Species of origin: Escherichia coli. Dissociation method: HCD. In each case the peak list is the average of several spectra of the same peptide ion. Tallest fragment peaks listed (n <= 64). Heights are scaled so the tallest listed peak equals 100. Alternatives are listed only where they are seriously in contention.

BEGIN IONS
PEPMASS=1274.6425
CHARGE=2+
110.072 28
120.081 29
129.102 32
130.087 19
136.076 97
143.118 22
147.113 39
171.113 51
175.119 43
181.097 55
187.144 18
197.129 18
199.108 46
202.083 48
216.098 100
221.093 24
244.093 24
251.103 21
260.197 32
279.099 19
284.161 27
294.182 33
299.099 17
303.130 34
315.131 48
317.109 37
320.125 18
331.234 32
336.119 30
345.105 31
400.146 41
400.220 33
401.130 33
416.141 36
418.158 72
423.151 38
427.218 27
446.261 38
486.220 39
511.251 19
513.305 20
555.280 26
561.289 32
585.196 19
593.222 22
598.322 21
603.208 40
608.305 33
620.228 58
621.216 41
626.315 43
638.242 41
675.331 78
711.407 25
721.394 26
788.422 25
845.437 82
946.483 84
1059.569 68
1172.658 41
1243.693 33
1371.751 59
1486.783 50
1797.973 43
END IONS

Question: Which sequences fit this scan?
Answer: TNSDYGIPTLN[+0.9840]GAALLTGINDDALK (almost certain)

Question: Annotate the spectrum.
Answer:
y1	147.113
y2	260.197
y3	331.234
y4	446.261
y5	561.289
y6	675.331
y7	788.422
y8	845.437
y9	946.483
y10	1059.569
y11	1172.658
y12	1243.693
y14	1371.751
y15	1486.783
y18	1797.973
b2	216.098
b3	303.130
b4	418.158
b6	638.242
y1-H2O	129.102
y1-NH3	130.087
b4-H2O	400.146
b4-NH3	401.130
b6-H2O	620.228
b6-NH3	621.216
int(GI-CO)	143.118
int(GI)	171.113
int(PT-H2O)	181.097
int(PT)	199.108
int(NS)	202.083
int(YG)	221.093
int(N[+0.9840]GA)	244.093
int(DY-CO)	251.103
int(DY)	279.099
int(NSD-H2O)	299.099
int(N[+0.9840]GAA)	315.131
int(NSD)	317.109
int(DYG)	336.119
int(NDD)	345.105
int(NDDA)	416.141
int(SDYG)	423.151
int(PTLN[+0.9840])	427.218
int(PTLN[+0.9840]GA)	555.280
imm(Y)	136.076